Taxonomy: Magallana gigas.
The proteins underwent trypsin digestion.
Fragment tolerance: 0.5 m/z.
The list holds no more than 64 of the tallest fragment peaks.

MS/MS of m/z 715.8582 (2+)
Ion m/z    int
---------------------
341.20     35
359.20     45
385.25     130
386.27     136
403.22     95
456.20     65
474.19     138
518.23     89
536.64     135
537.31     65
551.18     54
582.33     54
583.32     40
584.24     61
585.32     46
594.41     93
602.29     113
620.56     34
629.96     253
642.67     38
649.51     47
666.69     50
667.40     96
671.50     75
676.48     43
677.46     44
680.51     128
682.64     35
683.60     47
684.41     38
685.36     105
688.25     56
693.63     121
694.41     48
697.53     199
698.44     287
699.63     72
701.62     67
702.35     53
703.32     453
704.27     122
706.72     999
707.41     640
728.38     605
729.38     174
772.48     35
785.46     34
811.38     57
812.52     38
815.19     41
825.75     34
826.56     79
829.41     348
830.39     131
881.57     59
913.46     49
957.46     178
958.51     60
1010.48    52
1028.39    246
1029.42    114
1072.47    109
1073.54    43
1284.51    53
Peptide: ATADDKTPLDQQK
Match probability: 0.99
Precursor mass error: -2.1 ppm; Explained intensity: 67%; Stretches of unproven order: P8-L9
Explained peaks:
706.72: precursor-H2O 2+
728.38: y6
703.32: b7
829.41: y7
629.96: y11 2+
1028.39: b10
957.46: y8
729.38: y6 isotope
474.19: b5
386.27: y3-NH3
536.64: y9 2+
830.39: y7 isotope
385.25: y3-H2O
680.51: y12 2+
704.27: b7 isotope
1029.42: b10 isotope
602.29: b6
1072.47: y9
685.36: b7-H2O
403.22: y3
594.41: y10 2+
518.23: y4
456.20: b5-H2O
584.24: b6-H2O
958.51: y8 isotope
811.38: y7-H2O
1284.51: b12
1010.48: b10-H2O
913.46: b9
359.20: b4
1073.54: y9 isotope
812.52: y7-H2O isotope
341.20: b4-H2O